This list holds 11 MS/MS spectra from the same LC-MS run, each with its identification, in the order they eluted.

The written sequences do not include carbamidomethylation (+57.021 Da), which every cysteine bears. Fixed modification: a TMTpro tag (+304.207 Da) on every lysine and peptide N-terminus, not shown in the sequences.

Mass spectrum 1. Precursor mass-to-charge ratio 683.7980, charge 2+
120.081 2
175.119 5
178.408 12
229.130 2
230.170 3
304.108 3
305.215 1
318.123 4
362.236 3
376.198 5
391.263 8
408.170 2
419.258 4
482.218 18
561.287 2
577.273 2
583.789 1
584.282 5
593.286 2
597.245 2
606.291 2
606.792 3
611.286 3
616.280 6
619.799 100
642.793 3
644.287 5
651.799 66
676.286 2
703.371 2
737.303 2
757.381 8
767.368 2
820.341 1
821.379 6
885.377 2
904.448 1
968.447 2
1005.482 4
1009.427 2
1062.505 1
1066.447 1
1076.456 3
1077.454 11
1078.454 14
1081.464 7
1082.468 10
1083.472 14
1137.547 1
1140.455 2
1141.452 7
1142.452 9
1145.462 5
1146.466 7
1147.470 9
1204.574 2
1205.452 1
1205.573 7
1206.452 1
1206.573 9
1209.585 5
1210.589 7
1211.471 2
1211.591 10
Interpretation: NM(ox)GM(ox)DFCR
Confidence: 90%
Alternative assignments: none close
Mods: oxidation on M2 and oxidation on M4
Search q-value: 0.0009
Precursor neutral mass: 1365.581 Da
Annotation:
120.081 2 F immonium
175.119 5 y1
178.408 12 unknown
229.130 2 unknown
230.170 3 unknown
304.108 3 unknown
305.215 1 intact tag
318.123 4 y2-NH3
362.236 3 unknown
376.198 5 unknown
391.263 8 a1
408.170 2 unknown
419.258 4 b1
482.218 18 y3
561.287 2 unknown
577.273 2 unknown
583.789 1 unknown
584.282 5 unknown
593.286 2 unknown
597.245 2 y4
606.291 2 b3-NH3
606.792 3 unknown
611.286 3 unknown
616.280 6 unknown
619.799 100 unknown
642.793 3 unknown
644.287 5 unknown
651.799 66 precursor-CH4SO^2
676.286 2 unknown
703.371 2 unknown
737.303 2 y6-CH4SO
757.381 8 unknown
767.368 2 unknown
820.341 1 unknown
821.379 6 b5-CH4SO
885.377 2 b5
904.448 1 unknown
968.447 2 b6-CH4SO
1005.482 4 unknown
1009.427 2 unknown
1062.505 1 unknown
1066.447 1 unknown
1076.456 3 unknown
1077.454 11 unknown
1078.454 14 unknown
1081.464 7 unknown
1082.468 10 unknown
1083.472 14 unknown
1137.547 1 unknown
1140.455 2 unknown
1141.452 7 unknown
1142.452 9 unknown
1145.462 5 unknown
1146.466 7 unknown
1147.470 9 unknown
1204.574 2 unknown
1205.452 1 unknown
1205.573 7 unknown
1206.452 1 unknown
1206.573 9 unknown
1209.585 5 unknown
1210.589 7 unknown
1211.471 2 unknown
1211.591 10 unknown

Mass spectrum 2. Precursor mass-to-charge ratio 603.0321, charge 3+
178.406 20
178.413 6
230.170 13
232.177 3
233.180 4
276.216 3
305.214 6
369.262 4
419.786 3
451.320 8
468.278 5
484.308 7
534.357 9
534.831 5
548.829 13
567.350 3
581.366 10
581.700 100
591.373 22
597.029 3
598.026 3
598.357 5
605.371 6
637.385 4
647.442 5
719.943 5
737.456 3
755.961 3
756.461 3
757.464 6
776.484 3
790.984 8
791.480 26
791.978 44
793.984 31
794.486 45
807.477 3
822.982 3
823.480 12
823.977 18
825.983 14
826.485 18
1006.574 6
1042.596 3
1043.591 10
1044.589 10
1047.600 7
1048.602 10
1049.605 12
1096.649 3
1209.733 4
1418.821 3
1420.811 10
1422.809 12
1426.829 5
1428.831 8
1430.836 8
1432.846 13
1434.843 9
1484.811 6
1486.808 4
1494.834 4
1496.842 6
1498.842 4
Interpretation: KTEEIM(ox)K
Confidence: 90%
Alternative assignments: none close
Mods: oxidation on M6
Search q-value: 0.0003
Precursor neutral mass: 1806.074 Da
Annotation:
178.406 20 unknown
178.413 6 unknown
230.170 13 unknown
232.177 3 unknown
233.180 4 unknown
276.216 3 unknown
305.214 6 intact tag
369.262 4 b1^2
419.786 3 b2^2
451.320 8 y1
468.278 5 unknown
484.308 7 b3^2
534.357 9 y2-CH4SO
534.831 5 unknown
548.829 13 b4^2
567.350 3 unknown
581.366 10 unknown
581.700 100 precursor-CH4SO^3
591.373 22 unknown
597.029 3 precursor-H2O^3
598.026 3 unknown
598.357 5 y2
605.371 6 b5^2
637.385 4 unknown
647.442 5 y3-CH4SO
719.943 5 unknown
737.456 3 unknown
755.961 3 unknown
756.461 3 unknown
757.464 6 unknown
776.484 3 y4-CH4SO
790.984 8 unknown
791.480 26 unknown
791.978 44 unknown
793.984 31 unknown
794.486 45 unknown
807.477 3 unknown
822.982 3 unknown
823.480 12 unknown
823.977 18 unknown
825.983 14 unknown
826.485 18 unknown
1006.574 6 y6-CH4SO
1042.596 3 unknown
1043.591 10 unknown
1044.589 10 unknown
1047.600 7 unknown
1048.602 10 unknown
1049.605 12 unknown
1096.649 3 b4
1209.733 4 b5
1418.821 3 unknown
1420.811 10 unknown
1422.809 12 unknown
1426.829 5 unknown
1428.831 8 unknown
1430.836 8 unknown
1432.846 13 unknown
1434.843 9 unknown
1484.811 6 unknown
1486.808 4 unknown
1494.834 4 unknown
1496.842 6 unknown
1498.842 4 unknown

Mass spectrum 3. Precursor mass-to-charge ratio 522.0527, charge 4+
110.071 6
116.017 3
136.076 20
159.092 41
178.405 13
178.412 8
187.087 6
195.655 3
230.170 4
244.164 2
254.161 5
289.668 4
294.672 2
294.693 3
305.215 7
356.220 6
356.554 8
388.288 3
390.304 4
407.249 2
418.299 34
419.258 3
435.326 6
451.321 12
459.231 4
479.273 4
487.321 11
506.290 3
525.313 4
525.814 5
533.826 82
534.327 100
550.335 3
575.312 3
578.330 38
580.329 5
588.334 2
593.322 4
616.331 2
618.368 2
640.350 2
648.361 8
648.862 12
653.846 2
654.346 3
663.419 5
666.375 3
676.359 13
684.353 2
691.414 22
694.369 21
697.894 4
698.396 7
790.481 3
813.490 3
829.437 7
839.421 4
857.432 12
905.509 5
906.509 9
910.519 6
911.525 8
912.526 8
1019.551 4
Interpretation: ICLVNDPRPQHK
Confidence: 99%
Alternative assignments: none close
Mods: only the fixed ones
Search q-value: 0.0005
Precursor neutral mass: 2084.182 Da
Annotation:
110.071 6 H immonium
116.017 3 unknown
136.076 20 unknown
159.092 41 unknown
178.405 13 unknown
178.412 8 unknown
187.087 6 unknown
195.655 3 unknown
230.170 4 unknown
244.164 2 unknown
254.161 5 unknown
289.668 4 unknown
294.672 2 unknown
294.693 3 y2^2
305.215 7 intact tag
356.220 6 y6^3
356.554 8 y6^3 isotope
388.288 3 unknown
390.304 4 a1
407.249 2 y4^2
418.299 34 b1
419.258 3 unknown
435.326 6 unknown
451.321 12 y1
459.231 4 unknown
479.273 4 internal-PRPQ
487.321 11 unknown
506.290 3 unknown
525.313 4 y6-NH3^2
525.814 5 y6-NH3^2 isotope
533.826 82 y6^2
534.327 100 y6^2 isotope
550.335 3 a2
575.312 3 unknown
578.330 38 b2
580.329 5 unknown
588.334 2 unknown
593.322 4 unknown
616.331 2 internal-PRPQH
618.368 2 unknown
640.350 2 unknown
648.361 8 y8^2
648.862 12 y8^2 isotope
653.846 2 unknown
654.346 3 unknown
663.419 5 a3
666.375 3 unknown
676.359 13 unknown
684.353 2 unknown
691.414 22 b3
694.369 21 unknown
697.894 4 y9^2
698.396 7 unknown
790.481 3 b4
813.490 3 y4
829.437 7 unknown
839.421 4 unknown
857.432 12 unknown
905.509 5 unknown
906.509 9 unknown
910.519 6 unknown
911.525 8 unknown
912.526 8 unknown
1019.551 4 b6

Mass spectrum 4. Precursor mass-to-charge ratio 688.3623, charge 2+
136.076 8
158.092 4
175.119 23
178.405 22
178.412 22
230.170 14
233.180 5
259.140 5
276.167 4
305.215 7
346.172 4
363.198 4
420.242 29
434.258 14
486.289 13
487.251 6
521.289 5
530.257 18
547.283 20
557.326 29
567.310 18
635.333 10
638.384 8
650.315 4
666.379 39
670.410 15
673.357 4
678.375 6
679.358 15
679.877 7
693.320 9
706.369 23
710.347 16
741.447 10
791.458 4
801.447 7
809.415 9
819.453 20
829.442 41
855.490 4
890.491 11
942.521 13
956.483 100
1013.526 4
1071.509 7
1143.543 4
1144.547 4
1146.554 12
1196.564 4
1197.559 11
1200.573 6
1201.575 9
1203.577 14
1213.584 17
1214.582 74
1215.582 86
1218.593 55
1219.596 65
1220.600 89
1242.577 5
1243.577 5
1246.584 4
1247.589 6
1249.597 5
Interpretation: DFVYPSSTR
Confidence: 99%
Alternative assignments: none close
Mods: only the fixed ones
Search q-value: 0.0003
Precursor neutral mass: 1374.710 Da
Annotation:
136.076 8 Y immonium
158.092 4 y1-NH3
175.119 23 y1
178.405 22 unknown
178.412 22 unknown
230.170 14 unknown
233.180 5 unknown
259.140 5 y2-NH3
276.167 4 y2
305.215 7 intact tag
346.172 4 y3-NH3
363.198 4 y3
420.242 29 b1
434.258 14 unknown
486.289 13 unknown
487.251 6 unknown
521.289 5 unknown
530.257 18 y5-NH3
547.283 20 y5
557.326 29 unknown
567.310 18 b2
635.333 10 unknown
638.384 8 a3
650.315 4 unknown
666.379 39 b3
670.410 15 unknown
673.357 4 unknown
678.375 6 unknown
679.358 15 precursor-H2O^2
679.877 7 unknown
693.320 9 y6-NH3
706.369 23 unknown
710.347 16 y6
741.447 10 unknown
791.458 4 unknown
801.447 7 a4
809.415 9 y7
819.453 20 unknown
829.442 41 b4
855.490 4 unknown
890.491 11 unknown
942.521 13 unknown
956.483 100 y8
1013.526 4 b6
1071.509 7 unknown
1143.543 4 unknown
1144.547 4 unknown
1146.554 12 unknown
1196.564 4 unknown
1197.559 11 unknown
1200.573 6 unknown
1201.575 9 unknown
1203.577 14 unknown
1213.584 17 unknown
1214.582 74 unknown
1215.582 86 unknown
1218.593 55 unknown
1219.596 65 unknown
1220.600 89 unknown
1242.577 5 unknown
1243.577 5 unknown
1246.584 4 unknown
1247.589 6 unknown
1249.597 5 unknown

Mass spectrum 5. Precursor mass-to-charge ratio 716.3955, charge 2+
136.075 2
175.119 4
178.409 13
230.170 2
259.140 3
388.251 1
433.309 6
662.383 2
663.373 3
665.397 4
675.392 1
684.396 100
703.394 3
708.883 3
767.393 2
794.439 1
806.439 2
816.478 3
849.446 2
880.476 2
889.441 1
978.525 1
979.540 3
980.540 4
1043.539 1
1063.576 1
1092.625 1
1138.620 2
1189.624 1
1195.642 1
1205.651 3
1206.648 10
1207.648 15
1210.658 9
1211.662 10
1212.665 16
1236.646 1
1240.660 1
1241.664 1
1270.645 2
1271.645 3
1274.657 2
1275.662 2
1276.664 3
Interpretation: M(ox)VSEIYLTR
Confidence: 90%
Alternative assignments: none close
Mods: oxidation on M1
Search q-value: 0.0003
Precursor neutral mass: 1430.776 Da
Annotation:
136.075 2 Y immonium
175.119 4 y1
178.409 13 unknown
230.170 2 unknown
259.140 3 y2-NH3
388.251 1 unknown
433.309 6 unknown
662.383 2 unknown
663.373 3 unknown
665.397 4 y5
675.392 1 unknown
684.396 100 precursor-CH4SO^2
703.394 3 b4-CH4SO
708.883 3 unknown
767.393 2 b4
794.439 1 y6
806.439 2 unknown
816.478 3 b5-CH4SO
849.446 2 unknown
880.476 2 b5
889.441 1 unknown
978.525 1 unknown
979.540 3 b6-CH4SO
980.540 4 y8
1043.539 1 b6
1063.576 1 unknown
1092.625 1 b7-CH4SO
1138.620 2 b7-H2O
1189.624 1 unknown
1195.642 1 unknown
1205.651 3 unknown
1206.648 10 unknown
1207.648 15 unknown
1210.658 9 unknown
1211.662 10 unknown
1212.665 16 unknown
1236.646 1 unknown
1240.660 1 unknown
1241.664 1 unknown
1270.645 2 unknown
1271.645 3 unknown
1274.657 2 unknown
1275.662 2 unknown
1276.664 3 unknown

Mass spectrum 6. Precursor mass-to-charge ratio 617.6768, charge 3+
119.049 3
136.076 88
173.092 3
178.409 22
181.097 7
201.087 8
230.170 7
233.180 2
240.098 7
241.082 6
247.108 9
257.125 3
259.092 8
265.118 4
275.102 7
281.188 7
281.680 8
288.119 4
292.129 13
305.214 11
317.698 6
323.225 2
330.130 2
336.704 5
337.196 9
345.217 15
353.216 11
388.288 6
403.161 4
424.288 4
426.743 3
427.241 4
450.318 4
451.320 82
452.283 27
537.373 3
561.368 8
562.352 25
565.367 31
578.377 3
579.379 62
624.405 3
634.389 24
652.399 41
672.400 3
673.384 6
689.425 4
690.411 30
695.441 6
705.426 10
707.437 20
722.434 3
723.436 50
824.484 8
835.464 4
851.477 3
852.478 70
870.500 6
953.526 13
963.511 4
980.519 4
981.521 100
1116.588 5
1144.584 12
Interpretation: FLSAEEYQQK
Confidence: 99%
Alternative assignments: none close
Mods: only the fixed ones
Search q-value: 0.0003
Precursor neutral mass: 1850.009 Da
Annotation:
119.049 3 unknown
136.076 88 Y immonium
173.092 3 internal-AE-CO
178.409 22 unknown
181.097 7 unknown
201.087 8 internal-AE
230.170 7 unknown
233.180 2 unknown
240.098 7 unknown
241.082 6 internal-EE-H2O
247.108 9 unknown
257.125 3 internal-QQ
259.092 8 internal-EE
265.118 4 unknown
275.102 7 unknown
281.188 7 unknown
281.680 8 y2-NH3^2
288.119 4 internal-SAE
292.129 13 internal-YQ
305.214 11 intact tag
317.698 6 unknown
323.225 2 unknown
330.130 2 internal-AEE
336.704 5 unknown
337.196 9 unknown
345.217 15 unknown
353.216 11 unknown
388.288 6 unknown
403.161 4 unknown
424.288 4 a1
426.743 3 unknown
427.241 4 y4-NH3^2
450.318 4 unknown
451.320 82 y1
452.283 27 b1
537.373 3 a2
561.368 8 y2-H2O
562.352 25 y2-NH3
565.367 31 b2
578.377 3 unknown
579.379 62 y2
624.405 3 a3
634.389 24 b3-H2O
652.399 41 b3
672.400 3 unknown
673.384 6 unknown
689.425 4 y3-H2O
690.411 30 y3-NH3
695.441 6 a4
705.426 10 b4-H2O
707.437 20 y3
722.434 3 unknown
723.436 50 b4
824.484 8 a5
835.464 4 unknown
851.477 3 unknown
852.478 70 b5
870.500 6 y4
953.526 13 a6
963.511 4 b6-H2O
980.519 4 unknown
981.521 100 b6
1116.588 5 a7
1144.584 12 b7

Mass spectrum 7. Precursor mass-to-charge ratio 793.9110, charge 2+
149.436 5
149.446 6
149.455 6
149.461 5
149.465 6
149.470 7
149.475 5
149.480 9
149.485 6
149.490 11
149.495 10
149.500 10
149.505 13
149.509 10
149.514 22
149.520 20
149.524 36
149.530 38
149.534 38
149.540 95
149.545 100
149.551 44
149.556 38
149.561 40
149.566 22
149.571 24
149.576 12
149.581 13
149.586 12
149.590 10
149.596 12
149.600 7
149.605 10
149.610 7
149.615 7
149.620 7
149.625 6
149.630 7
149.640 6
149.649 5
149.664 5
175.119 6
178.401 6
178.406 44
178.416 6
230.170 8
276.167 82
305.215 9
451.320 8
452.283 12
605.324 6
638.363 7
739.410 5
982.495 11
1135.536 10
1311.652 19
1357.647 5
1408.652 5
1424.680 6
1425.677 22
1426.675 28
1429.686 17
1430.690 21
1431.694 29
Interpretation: FWTNELTDTR
Confidence: 90%
Alternative assignments: none close
Mods: only the fixed ones
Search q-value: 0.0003
Precursor neutral mass: 1585.807 Da
Annotation:
149.436 5 unknown
149.446 6 unknown
149.455 6 unknown
149.461 5 unknown
149.465 6 unknown
149.470 7 unknown
149.475 5 unknown
149.480 9 unknown
149.485 6 unknown
149.490 11 unknown
149.495 10 unknown
149.500 10 unknown
149.505 13 unknown
149.509 10 unknown
149.514 22 unknown
149.520 20 unknown
149.524 36 unknown
149.530 38 unknown
149.534 38 unknown
149.540 95 unknown
149.545 100 unknown
149.551 44 unknown
149.556 38 unknown
149.561 40 unknown
149.566 22 unknown
149.571 24 unknown
149.576 12 unknown
149.581 13 unknown
149.586 12 unknown
149.590 10 unknown
149.596 12 unknown
149.600 7 unknown
149.605 10 unknown
149.610 7 unknown
149.615 7 unknown
149.620 7 unknown
149.625 6 unknown
149.630 7 unknown
149.640 6 unknown
149.649 5 unknown
149.664 5 unknown
175.119 6 y1
178.401 6 unknown
178.406 44 unknown
178.416 6 unknown
230.170 8 unknown
276.167 82 y2
305.215 9 intact tag
451.320 8 unknown
452.283 12 b1
605.324 6 y5
638.363 7 b2
739.410 5 b3
982.495 11 b5
1135.536 10 y9
1311.652 19 b8
1357.647 5 unknown
1408.652 5 unknown
1424.680 6 unknown
1425.677 22 unknown
1426.675 28 unknown
1429.686 17 unknown
1430.690 21 unknown
1431.694 29 unknown

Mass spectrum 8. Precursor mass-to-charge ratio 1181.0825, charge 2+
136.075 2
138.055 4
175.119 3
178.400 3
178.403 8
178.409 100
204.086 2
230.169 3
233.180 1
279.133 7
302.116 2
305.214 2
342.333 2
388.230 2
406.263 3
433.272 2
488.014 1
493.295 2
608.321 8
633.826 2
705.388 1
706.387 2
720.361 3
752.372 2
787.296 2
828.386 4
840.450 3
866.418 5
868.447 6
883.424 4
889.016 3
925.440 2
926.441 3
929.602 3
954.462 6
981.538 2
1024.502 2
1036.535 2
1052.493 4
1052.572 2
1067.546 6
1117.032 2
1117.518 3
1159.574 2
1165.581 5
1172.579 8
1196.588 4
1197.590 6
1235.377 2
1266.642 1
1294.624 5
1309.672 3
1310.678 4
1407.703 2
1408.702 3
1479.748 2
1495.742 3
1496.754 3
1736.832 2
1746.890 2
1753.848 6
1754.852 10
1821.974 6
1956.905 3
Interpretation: TSDSGNWIEIAYGTSSGGVR
Confidence: 99%
Alternative assignments: none close
Mods: only the fixed ones
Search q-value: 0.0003
Precursor neutral mass: 2360.150 Da
Annotation:
136.075 2 Y immonium
138.055 4 unknown
175.119 3 y1
178.400 3 unknown
178.403 8 unknown
178.409 100 unknown
204.086 2 unknown
230.169 3 unknown
233.180 1 unknown
279.133 7 unknown
302.116 2 unknown
305.214 2 intact tag
342.333 2 unknown
388.230 2 y4
406.263 3 b1
433.272 2 unknown
488.014 1 unknown
493.295 2 b2
608.321 8 b3
633.826 2 unknown
705.388 1 unknown
706.387 2 unknown
720.361 3 y8
752.372 2 b5
787.296 2 unknown
828.386 4 unknown
840.450 3 unknown
866.418 5 b6
868.447 6 unknown
883.424 4 y9
889.016 3 unknown
925.440 2 unknown
926.441 3 unknown
929.602 3 unknown
954.462 6 y10
981.538 2 unknown
1024.502 2 a7
1036.535 2 unknown
1052.493 4 b7
1052.572 2 unknown
1067.546 6 y11
1117.032 2 unknown
1117.518 3 unknown
1159.574 2 unknown
1165.581 5 b8
1172.579 8 precursor-NH3^2
1196.588 4 y12
1197.590 6 y12 isotope
1235.377 2 unknown
1266.642 1 unknown
1294.624 5 b9
1309.672 3 y13
1310.678 4 y13 isotope
1407.703 2 b10
1408.702 3 b10 isotope
1479.748 2 unknown
1495.742 3 y14
1496.754 3 y14 isotope
1736.832 2 y17-NH3
1746.890 2 unknown
1753.848 6 y17
1754.852 10 y17 isotope
1821.974 6 unknown
1956.905 3 b16-NH3

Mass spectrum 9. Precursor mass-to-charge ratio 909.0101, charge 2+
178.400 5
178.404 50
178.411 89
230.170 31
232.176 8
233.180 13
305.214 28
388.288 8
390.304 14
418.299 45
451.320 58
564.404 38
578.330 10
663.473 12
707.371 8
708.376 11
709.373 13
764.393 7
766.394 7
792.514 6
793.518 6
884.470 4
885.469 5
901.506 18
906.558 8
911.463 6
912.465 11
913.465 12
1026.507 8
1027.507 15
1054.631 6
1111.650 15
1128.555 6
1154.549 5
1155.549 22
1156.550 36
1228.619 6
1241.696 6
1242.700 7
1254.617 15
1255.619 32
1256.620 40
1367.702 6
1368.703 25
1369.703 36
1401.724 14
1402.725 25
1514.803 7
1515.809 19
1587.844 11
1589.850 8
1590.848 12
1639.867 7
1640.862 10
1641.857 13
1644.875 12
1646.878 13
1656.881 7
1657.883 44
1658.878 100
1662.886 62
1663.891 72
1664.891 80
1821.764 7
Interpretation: LCEGFNEVLK
Confidence: 99%
Alternative assignments: none close
Mods: only the fixed ones
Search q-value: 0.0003
Precursor neutral mass: 1816.006 Da
Annotation:
178.400 5 unknown
178.404 50 unknown
178.411 89 unknown
230.170 31 unknown
232.176 8 unknown
233.180 13 unknown
305.214 28 intact tag
388.288 8 unknown
390.304 14 a1
418.299 45 b1
451.320 58 y1
564.404 38 y2
578.330 10 b2
663.473 12 y3
707.371 8 b3
708.376 11 unknown
709.373 13 unknown
764.393 7 b4
766.394 7 unknown
792.514 6 y4
793.518 6 y4 isotope
884.470 4 unknown
885.469 5 unknown
901.506 18 unknown
906.558 8 y5
911.463 6 b5
912.465 11 unknown
913.465 12 unknown
1026.507 8 unknown
1027.507 15 unknown
1054.631 6 unknown
1111.650 15 unknown
1128.555 6 unknown
1154.549 5 b7
1155.549 22 unknown
1156.550 36 unknown
1228.619 6 unknown
1241.696 6 unknown
1242.700 7 unknown
1254.617 15 unknown
1255.619 32 unknown
1256.620 40 unknown
1367.702 6 unknown
1368.703 25 unknown
1369.703 36 unknown
1401.724 14 unknown
1402.725 25 unknown
1514.803 7 unknown
1515.809 19 unknown
1587.844 11 unknown
1589.850 8 unknown
1590.848 12 unknown
1639.867 7 unknown
1640.862 10 unknown
1641.857 13 unknown
1644.875 12 unknown
1646.878 13 unknown
1656.881 7 unknown
1657.883 44 unknown
1658.878 100 unknown
1662.886 62 unknown
1663.891 72 unknown
1664.891 80 unknown
1821.764 7 unknown

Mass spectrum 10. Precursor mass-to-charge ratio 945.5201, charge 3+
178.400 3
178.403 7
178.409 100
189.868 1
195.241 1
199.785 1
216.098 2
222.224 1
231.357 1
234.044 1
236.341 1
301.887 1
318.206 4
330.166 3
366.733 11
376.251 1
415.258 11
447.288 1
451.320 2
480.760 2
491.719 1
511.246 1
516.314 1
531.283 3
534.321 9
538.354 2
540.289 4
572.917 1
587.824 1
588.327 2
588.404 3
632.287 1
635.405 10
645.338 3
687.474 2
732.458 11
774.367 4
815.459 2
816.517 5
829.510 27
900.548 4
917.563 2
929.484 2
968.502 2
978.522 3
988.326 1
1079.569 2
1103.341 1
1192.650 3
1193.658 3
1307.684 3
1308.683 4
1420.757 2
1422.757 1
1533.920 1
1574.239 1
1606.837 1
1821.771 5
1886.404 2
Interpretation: AASPPSYTLDLGESQLAPPPSK
Confidence: 99%
Alternative assignments: none close
Mods: only the fixed ones
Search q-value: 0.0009
Precursor neutral mass: 2833.538 Da
Annotation:
178.400 3 unknown
178.403 7 unknown
178.409 100 unknown
189.868 1 unknown
195.241 1 unknown
199.785 1 unknown
216.098 2 unknown
222.224 1 unknown
231.357 1 unknown
234.044 1 unknown
236.341 1 unknown
301.887 1 unknown
318.206 4 y3^2
330.166 3 internal-TLD
366.733 11 y4^2
376.251 1 b1
415.258 11 y5^2
447.288 1 b2
451.320 2 y1
480.760 2 unknown
491.719 1 unknown
511.246 1 unknown
516.314 1 b3-H2O
531.283 3 unknown
534.321 9 b3
538.354 2 y2
540.289 4 unknown
572.917 1 unknown
587.824 1 unknown
588.327 2 unknown
588.404 3 unknown
632.287 1 unknown
635.405 10 y3
645.338 3 unknown
687.474 2 unknown
732.458 11 y4
774.367 4 unknown
815.459 2 b6
816.517 5 unknown
829.510 27 y5
900.548 4 y6
917.563 2 unknown
929.484 2 unknown
968.502 2 unknown
978.522 3 b7
988.326 1 unknown
1079.569 2 b8
1103.341 1 unknown
1192.650 3 b9
1193.658 3 b9 isotope
1307.684 3 b10
1308.683 4 b10 isotope
1420.757 2 b11
1422.757 1 unknown
1533.920 1 unknown
1574.239 1 unknown
1606.837 1 b13
1821.771 5 unknown
1886.404 2 unknown

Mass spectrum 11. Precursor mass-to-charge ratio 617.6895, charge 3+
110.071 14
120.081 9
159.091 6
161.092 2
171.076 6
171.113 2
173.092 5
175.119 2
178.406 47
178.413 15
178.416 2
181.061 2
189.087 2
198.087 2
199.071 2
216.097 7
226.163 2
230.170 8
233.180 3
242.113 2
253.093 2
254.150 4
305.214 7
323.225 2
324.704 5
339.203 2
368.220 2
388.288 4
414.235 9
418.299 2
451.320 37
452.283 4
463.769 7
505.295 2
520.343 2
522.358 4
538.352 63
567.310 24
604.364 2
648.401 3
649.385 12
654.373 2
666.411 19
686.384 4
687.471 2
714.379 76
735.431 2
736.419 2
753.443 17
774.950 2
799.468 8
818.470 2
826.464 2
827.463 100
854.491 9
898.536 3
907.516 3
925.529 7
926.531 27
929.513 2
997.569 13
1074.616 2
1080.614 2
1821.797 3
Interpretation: FDFLVATSQSK
Confidence: 99%
Alternative assignments: none close
Mods: only the fixed ones
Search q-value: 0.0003
Precursor neutral mass: 1850.047 Da
Annotation:
110.071 14 unknown
120.081 9 F immonium
159.091 6 unknown
161.092 2 internal-TS-CO
171.076 6 internal-TS-H2O
171.113 2 internal-VA
173.092 5 internal-AT
175.119 2 unknown
178.406 47 unknown
178.413 15 unknown
178.416 2 unknown
181.061 2 unknown
189.087 2 internal-TS
198.087 2 internal-SQ-H2O
199.071 2 unknown
216.097 7 internal-SQ
226.163 2 y1^2
230.170 8 unknown
233.180 3 unknown
242.113 2 unknown
253.093 2 unknown
254.150 4 unknown
305.214 7 intact tag
323.225 2 unknown
324.704 5 y3-H2O^2
339.203 2 unknown
368.220 2 y4-H2O^2
388.288 4 unknown
414.235 9 unknown
418.299 2 unknown
451.320 37 y1
452.283 4 b1
463.769 7 unknown
505.295 2 unknown
520.343 2 y2-H2O
522.358 4 unknown
538.352 63 y2
567.310 24 b2
604.364 2 unknown
648.401 3 y3-H2O
649.385 12 y3-NH3
654.373 2 unknown
666.411 19 y3
686.384 4 a3
687.471 2 unknown
714.379 76 b3
735.431 2 y4-H2O
736.419 2 y4-NH3
753.443 17 y4
774.950 2 unknown
799.468 8 a4
818.470 2 unknown
826.464 2 unknown
827.463 100 b4
854.491 9 y5
898.536 3 a5
907.516 3 y6-H2O
925.529 7 y6
926.531 27 b5
929.513 2 unknown
997.569 13 b6
1074.616 2 unknown
1080.614 2 b7-H2O
1821.797 3 unknown

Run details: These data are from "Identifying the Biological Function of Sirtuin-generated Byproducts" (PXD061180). The sample originates from Homo sapiens. The study asks whether O-acetyl-ADP-ribose, a byproduct of sirtuin deacetylation, and related metabolites bind proteins. HCT116 cell lysates were treated with water or each metabolite, heated over a temperature gradient, and the soluble proteome was quantified in one TMTpro multiplex using a proteome integral solubility (PISA) assay. The runs are basic reversed-phase fractions of that single multiplex. Recorded for this sample: strain: HCT116; material: cell lysate; extract: soluble fraction after 48-58 °C heat gradient; multiplexed treatments: water control, O-acetyl-ADP-ribose, ADP-ribose, nicotinamide, NAD, AMP (1 mM each). Protease for the digest: trypsin. Note that the data were acquired on Orbitrap Fusion Lumos with HCD fragmentation.